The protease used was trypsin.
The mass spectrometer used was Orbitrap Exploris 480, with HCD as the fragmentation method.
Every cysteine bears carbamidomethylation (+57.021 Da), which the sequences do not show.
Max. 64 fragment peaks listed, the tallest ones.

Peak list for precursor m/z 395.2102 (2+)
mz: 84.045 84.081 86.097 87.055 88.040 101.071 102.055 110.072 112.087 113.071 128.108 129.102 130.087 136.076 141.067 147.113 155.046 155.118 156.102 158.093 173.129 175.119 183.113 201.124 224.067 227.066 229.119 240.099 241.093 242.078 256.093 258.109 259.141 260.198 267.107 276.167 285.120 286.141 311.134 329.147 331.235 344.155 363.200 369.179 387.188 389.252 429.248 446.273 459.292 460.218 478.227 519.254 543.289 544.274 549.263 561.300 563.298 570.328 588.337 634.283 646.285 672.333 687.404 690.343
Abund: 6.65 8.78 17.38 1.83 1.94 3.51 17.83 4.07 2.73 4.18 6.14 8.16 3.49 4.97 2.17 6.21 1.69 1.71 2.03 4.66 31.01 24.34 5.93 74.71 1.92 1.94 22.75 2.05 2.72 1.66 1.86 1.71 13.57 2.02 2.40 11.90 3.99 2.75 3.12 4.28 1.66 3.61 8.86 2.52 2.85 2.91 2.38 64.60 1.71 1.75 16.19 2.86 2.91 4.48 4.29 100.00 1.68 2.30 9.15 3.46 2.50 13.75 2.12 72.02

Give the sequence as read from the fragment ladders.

In neutral form, the 2+ precursor at m/z 395.2102 has a mass of 788.406 Da.

y series | from C-terminus | start H2O + H+ (19.018):
y1 175.119: +156.101 = R
y2 276.167: +101.048 = T
y3 389.252: +113.085 = L/I
y4 446.273: +57.021 = G
y5 561.300: +115.027 = D
y6 690.343: +129.043 = E
Last y ion to whole peptide (MH+): 99.07 = V

The spectrum is assigned to VEDGLTR, calculated mass 788.403 Da. The mass differences alone cannot distinguish L from I.

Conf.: 99%
Fragment annotation:
175.119	y1
276.167	y2
389.252	y3
446.273	y4
561.300	y5
690.343	y6
229.119	b2
158.093	y1-17
259.141	y2-17
429.248	y4-17
543.289	y5-18
544.274	y5-17
672.333	y6-18
201.124	a2
286.141	internal DGL
387.188	internal DGLT
84.045	Imm-E-18
86.097	Imm-L/I
88.040	Imm-D
102.055	Imm-E
112.087	Imm-R-17